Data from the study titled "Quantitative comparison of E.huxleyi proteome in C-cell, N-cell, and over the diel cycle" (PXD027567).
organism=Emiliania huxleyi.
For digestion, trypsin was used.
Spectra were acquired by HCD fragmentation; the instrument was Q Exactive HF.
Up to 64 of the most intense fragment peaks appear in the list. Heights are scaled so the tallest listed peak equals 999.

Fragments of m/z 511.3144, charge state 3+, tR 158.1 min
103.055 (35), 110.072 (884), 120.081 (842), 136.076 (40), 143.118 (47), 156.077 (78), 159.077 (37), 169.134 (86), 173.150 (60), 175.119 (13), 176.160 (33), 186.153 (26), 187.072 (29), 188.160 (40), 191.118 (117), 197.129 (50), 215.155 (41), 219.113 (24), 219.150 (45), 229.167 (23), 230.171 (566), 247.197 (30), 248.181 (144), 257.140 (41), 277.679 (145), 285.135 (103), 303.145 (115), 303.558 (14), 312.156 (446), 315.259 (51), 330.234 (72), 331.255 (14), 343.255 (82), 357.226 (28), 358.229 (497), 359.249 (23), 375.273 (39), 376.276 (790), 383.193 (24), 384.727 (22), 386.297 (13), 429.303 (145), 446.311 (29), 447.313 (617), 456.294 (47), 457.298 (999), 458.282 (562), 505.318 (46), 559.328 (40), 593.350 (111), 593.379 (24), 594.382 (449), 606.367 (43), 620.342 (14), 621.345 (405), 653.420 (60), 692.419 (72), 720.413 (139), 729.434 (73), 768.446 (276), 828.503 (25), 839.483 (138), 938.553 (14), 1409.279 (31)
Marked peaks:
376.276  y1
447.313  y2
594.382  y3
358.229  b1
457.298  b2
653.420  b4
768.446  b5
839.483  b6
938.553  b7
359.249  y1-NH3
330.234  a1
429.303  a2
159.077  internal-DA-CO
169.134  internal-VP-CO
187.072  internal-DA
191.118  internal-FA-CO
197.129  internal-VP
219.113  internal-FA
312.156  internal-PVD
383.193  internal-PVDA
120.081  imm F
230.171  intact tag
Best match: [+229.1629]-QVPVDAVFAK[+229.1629] - very high, 99%
Formula: C66[13C]8H120N14[15N]2O18 | Calculated mass: 1530.9176 Da | Precursor error: +2.5 ppm | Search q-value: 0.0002 | From protein: Ribosomal protein L3 (EMIHUDRAFT_351077, R1CSW1) | Protein's organism: Emiliania huxleyi | Measured neutral mass: 1530.921 Da | Stretches of unproven order: P3-V4